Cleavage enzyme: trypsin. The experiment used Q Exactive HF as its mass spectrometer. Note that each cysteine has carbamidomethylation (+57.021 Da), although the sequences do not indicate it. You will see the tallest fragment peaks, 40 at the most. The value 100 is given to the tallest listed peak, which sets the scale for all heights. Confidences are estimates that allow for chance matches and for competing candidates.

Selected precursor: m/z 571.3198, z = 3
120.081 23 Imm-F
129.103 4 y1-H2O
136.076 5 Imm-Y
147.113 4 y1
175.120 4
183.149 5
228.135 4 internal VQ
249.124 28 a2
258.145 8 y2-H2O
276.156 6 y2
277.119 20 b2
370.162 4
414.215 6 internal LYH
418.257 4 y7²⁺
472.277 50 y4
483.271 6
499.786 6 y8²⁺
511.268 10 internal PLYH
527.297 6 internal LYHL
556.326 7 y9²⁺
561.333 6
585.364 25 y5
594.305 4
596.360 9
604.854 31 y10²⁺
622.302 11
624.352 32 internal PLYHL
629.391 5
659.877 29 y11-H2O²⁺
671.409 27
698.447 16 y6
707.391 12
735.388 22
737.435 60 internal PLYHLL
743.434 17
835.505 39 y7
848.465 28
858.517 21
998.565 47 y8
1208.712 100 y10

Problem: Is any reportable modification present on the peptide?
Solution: Nope.

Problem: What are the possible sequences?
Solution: FEVQPLYHLLPVEK
Estimated probability: 99%

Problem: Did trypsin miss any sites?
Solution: No missed sites.